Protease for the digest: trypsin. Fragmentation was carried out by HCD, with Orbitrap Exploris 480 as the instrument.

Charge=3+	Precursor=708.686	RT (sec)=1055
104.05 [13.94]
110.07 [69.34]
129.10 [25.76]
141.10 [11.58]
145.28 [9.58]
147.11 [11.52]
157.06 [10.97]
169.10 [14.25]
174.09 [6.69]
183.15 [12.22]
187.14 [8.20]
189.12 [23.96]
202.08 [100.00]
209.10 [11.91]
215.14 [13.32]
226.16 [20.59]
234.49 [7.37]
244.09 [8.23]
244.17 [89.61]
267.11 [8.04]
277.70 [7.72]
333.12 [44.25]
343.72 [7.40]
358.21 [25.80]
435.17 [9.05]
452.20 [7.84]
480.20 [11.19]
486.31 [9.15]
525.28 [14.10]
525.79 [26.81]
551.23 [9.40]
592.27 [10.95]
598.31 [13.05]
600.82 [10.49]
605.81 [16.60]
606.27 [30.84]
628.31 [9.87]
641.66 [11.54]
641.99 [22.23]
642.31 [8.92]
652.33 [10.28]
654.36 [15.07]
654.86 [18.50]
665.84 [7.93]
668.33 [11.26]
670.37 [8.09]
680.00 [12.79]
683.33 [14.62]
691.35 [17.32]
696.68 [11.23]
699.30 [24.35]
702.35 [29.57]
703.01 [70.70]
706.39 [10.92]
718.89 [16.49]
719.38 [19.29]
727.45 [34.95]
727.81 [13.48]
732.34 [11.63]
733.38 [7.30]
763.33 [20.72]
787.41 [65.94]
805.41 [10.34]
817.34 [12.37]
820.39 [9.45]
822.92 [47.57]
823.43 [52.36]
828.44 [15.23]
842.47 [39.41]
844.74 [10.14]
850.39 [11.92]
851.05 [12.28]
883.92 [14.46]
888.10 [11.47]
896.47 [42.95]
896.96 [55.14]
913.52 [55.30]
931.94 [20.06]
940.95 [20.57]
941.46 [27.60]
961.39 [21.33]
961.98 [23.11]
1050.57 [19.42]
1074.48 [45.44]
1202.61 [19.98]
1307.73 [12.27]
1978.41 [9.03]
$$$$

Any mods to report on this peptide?
No.

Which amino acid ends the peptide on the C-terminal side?
Lysine, symbol K.

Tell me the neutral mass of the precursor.
2123.036 Da, from (m/z − 1.00728) × 3.

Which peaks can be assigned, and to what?
147.11 y1 | 244.17 y2 | 358.21 y3 | 486.31 y4 | 727.45 y7 | 842.47 y8 | 913.52 y9 | 1050.57 y10 | 525.79 y10++ | 1307.73 y13 | 654.36 y13++ | 718.89 y14++ | 787.41 y15++ | 822.92 y16++ | 896.47 y17++ | 961.98 y18++ | 641.66 y18+++ | 202.08 b2 | 333.12 b3 | 480.20 b4 | 551.23 b5 | 817.34 b7 | 961.39 b9 | 1074.48 b10 | 606.27 b11++ | 699.30 b13++ | 727.81 b14++ | 763.33 b15++ | 883.92 b17++ | 940.95 b18++ | 129.10 y1-H2O | 226.16 y2-H2O | 931.94 b18-H2O++ | 174.09 a2 | 452.20 a4 | 703.01 precursor-NH3+++ | 209.10 AH internal | 244.09 ADG internal | 267.11 HE internal | 104.05 imm(M) | 110.07 imm(H) | 641.99 y18+++ isotope | 654.86 y13++ isotope | 719.38 y14++ isotope | 823.43 y16++ isotope

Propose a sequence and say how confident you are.
- SNMFAHESGIHADGALKNPK [99%]